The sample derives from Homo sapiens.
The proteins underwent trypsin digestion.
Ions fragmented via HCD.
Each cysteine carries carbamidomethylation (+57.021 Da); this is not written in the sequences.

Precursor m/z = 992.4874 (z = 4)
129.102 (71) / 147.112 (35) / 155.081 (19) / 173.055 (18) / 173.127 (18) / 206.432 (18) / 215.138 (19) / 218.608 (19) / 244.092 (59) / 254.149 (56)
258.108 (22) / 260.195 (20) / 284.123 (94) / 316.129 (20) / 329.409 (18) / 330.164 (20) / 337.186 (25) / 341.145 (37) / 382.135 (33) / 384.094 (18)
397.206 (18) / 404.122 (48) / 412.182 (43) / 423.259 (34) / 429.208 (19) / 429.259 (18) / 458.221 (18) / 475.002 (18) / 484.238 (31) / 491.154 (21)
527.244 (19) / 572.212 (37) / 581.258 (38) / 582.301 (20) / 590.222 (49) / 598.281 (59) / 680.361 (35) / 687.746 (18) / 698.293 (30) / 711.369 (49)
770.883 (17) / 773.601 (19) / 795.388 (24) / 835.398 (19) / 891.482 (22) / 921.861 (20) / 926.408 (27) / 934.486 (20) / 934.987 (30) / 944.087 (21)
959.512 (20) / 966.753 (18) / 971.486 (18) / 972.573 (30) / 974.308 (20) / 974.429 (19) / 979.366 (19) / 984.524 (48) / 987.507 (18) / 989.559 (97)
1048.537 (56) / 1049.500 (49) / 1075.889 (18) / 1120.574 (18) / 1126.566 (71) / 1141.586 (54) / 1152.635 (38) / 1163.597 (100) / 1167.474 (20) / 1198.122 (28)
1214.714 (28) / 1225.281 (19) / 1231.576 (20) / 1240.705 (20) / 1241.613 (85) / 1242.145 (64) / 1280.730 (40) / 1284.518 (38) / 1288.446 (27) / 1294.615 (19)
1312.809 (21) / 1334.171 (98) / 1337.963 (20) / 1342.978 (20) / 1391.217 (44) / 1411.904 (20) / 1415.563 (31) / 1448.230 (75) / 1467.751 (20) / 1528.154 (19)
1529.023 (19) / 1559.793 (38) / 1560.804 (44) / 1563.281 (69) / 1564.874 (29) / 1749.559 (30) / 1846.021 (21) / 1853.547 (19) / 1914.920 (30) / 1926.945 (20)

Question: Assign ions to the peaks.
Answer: y1 +K = 147.11 | y2 +L = 260.20 | y3 +Y = 423.26 | y5 +EQ = 680.36 | y8 +PIV = 989.56 | y9 +Y = 1152.64 | y10 +K = 1280.73 | y15(2+) = 934.49 | y17(2+) +EV = 1048.54 | y18(2+) +W = 1141.59 | y19(2+) +L = 1198.12 | y20(2+) +S = 1241.61 | y22(2+) +GQ = 1334.17 | y29(3+) = 1126.57 | b2 +DG = 173.06 | b3 +A = 244.09 | b4 +C = 404.12 | b5 +S = 491.15 | b6 +V = 590.22 | y1-18 = 129.10 | b6-18 = 572.21 | b10-18 = 926.41 | int VPG = 254.15 | int VTE = 330.16 | int TENL = 458.22 | int PGVTE = 484.24 | int PGVTEN = 598.28 | y15(2+) 13C = 934.99

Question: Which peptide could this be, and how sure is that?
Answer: DGACSVPGVTENLGQSLWEVSESHFKYPIVEQYLK [very strong, 99%]

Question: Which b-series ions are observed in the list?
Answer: b2, b3, b4, b5 and b6.